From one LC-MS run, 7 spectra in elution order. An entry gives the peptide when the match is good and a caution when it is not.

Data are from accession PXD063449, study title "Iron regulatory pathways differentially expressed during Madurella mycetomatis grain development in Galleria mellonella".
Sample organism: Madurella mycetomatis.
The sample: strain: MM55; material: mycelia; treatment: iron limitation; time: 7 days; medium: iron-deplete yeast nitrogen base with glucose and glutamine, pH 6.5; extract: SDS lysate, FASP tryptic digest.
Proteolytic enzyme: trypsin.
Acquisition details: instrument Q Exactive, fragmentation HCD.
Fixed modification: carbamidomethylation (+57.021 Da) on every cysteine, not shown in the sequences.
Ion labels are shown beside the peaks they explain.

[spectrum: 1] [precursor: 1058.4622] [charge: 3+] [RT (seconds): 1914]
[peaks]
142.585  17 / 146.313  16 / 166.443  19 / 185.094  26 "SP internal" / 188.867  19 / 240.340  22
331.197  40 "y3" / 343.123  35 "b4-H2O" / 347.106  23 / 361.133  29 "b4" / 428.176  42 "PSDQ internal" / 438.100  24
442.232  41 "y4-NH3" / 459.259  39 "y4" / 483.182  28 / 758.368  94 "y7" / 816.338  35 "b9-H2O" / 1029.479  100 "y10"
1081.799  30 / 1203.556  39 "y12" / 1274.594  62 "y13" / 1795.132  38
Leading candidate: SGSEASLDSTESESSDASGLASSPSSPSDQPSK isolated at M+2
Chance of being right: 0.60
Measured neutral mass: 3172.365 Da (M+2 peak)

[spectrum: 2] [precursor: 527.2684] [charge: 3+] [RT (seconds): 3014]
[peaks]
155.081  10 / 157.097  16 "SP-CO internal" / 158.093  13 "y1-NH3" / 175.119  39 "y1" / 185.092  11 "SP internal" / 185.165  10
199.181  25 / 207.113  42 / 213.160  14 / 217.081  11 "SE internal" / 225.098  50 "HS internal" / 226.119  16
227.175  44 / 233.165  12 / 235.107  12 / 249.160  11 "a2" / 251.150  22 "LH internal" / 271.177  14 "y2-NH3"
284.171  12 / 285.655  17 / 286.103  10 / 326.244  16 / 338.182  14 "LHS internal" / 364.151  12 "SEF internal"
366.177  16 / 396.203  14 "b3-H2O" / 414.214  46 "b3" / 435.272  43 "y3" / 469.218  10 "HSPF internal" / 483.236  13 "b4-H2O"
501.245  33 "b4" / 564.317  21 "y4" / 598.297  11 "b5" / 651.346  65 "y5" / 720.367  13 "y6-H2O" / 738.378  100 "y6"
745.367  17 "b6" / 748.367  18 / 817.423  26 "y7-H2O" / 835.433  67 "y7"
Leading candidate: YLHSPFPSSEFLR
Chance of being right: 0.99
Precursor mass error: +0.2 ppm; Matched intensity: 72%; Backbone bonds with an ion: 9 of 12; Protein match: Trehalose-phosphatase (MMYC01_201933, A0A175WCT4); Measured neutral mass: 1578.783 Da

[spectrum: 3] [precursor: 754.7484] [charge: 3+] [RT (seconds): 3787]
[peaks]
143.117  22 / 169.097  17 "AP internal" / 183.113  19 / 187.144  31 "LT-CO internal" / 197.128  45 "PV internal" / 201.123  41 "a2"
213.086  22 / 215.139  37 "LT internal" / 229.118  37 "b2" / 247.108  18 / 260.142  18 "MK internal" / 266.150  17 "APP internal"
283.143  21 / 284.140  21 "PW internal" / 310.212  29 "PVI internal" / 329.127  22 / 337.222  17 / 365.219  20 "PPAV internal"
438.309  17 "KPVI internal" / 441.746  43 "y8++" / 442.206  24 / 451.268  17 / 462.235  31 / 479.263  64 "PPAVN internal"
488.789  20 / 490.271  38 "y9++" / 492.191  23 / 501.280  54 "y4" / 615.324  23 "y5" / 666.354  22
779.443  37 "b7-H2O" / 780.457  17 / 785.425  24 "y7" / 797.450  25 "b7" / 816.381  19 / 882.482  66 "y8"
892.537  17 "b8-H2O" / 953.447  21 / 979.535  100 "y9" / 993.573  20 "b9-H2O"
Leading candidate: EVMKPVILTEAAPPAVNPWAK isolated at M+1
Chance of being right: 0.90
Matched intensity: 72%; Backbone bonds with an ion: 7 of 20; Protein match: La-related protein 1A (MMYC01_204359, A0A175W735); Measured neutral mass: 2261.223 Da (M+1 peak)

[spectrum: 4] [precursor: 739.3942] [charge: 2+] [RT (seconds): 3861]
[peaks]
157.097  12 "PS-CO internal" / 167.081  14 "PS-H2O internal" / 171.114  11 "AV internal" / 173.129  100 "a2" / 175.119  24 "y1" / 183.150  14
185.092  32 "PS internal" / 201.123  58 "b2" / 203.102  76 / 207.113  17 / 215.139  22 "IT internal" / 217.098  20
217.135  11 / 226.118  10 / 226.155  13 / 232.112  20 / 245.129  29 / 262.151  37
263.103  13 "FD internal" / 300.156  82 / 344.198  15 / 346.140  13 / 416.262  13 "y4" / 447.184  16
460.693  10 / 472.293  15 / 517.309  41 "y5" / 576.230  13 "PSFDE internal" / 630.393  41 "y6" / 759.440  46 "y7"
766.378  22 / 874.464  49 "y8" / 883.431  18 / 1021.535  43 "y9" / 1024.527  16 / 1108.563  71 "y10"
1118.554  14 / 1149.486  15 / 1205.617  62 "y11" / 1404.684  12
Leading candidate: SLAPSFDEITAAVR isolated at M+1
Chance of being right: 0.90
Matched intensity: 57%; Backbone bonds with an ion: 10 of 13; Protein match: 2'-phosphotransferase (MMYC01_207906, A0A175VYR6); Measured neutral mass: 1476.774 Da (M+1 peak)

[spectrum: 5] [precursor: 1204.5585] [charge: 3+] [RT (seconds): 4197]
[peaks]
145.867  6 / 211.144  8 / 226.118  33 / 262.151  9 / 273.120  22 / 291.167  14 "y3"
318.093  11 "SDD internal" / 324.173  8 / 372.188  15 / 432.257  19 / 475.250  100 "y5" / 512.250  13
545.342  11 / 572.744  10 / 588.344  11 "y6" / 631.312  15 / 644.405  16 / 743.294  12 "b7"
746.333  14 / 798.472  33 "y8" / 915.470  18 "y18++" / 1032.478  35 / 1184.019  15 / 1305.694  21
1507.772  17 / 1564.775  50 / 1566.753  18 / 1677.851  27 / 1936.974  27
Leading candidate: EASDDPQYGQ[Deamidated]TAEEFLPPHALDDSAQPLLPSSGK
Chance of being right: 0.30
Could also be: EASDDPQ[Deamidated]YGQTAEEFLPPHALDDSAQPLLPSSGK [0.20]; EASDDPQYGQTAEEFLPPHALDDSAQPLLPSSGK isolated at M+1 [0.05]
The 1 Da shift has two readings: isotope or deamidation.
Measured neutral mass: 3610.654 Da

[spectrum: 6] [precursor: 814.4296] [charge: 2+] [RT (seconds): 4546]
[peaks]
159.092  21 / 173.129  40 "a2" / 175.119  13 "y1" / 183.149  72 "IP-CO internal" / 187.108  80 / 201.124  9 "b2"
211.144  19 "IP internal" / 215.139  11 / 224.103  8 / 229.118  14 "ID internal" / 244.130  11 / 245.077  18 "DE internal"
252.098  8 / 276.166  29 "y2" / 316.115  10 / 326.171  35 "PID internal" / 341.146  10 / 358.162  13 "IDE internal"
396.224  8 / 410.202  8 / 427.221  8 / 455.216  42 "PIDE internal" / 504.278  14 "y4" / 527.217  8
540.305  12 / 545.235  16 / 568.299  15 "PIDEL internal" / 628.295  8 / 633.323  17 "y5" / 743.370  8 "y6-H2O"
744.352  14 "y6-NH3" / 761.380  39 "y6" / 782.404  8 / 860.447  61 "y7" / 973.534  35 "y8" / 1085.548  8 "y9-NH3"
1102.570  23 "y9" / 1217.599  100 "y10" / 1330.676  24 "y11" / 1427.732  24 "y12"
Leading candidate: SIPIDELVQEVETR
Chance of being right: 0.99
Precursor mass error: -1.1 ppm; Matched intensity: 75%; Backbone bonds with an ion: 11 of 13; Protein match: Clathrin heavy chain (MMYC01_202947, A0A175WAT4); Measured neutral mass: 1626.845 Da

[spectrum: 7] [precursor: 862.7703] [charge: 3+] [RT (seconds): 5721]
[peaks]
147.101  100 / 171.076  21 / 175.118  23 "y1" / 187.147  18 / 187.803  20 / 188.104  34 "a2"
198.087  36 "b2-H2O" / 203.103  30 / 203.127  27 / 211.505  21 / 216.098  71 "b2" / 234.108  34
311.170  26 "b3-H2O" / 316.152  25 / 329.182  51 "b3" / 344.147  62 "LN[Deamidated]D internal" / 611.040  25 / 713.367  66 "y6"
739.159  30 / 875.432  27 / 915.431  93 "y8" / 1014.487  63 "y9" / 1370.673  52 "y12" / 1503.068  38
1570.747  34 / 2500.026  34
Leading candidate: NTLLN[Deamidated]DIMVTVENLVSDSSQHVR isolated at M+1
Chance of being right: 0.65
Could also be: NTLLNDIMVTVENLVSDSSQHVR isolated at M+2 [0.20]
The 1 Da shift has two readings: isotope or deamidation.
Protein match: Protein phosphatase PP2A regulatory subunit A (MMYC01_209882, A0A175VQ45); Measured neutral mass: 2585.289 Da (M+1 peak)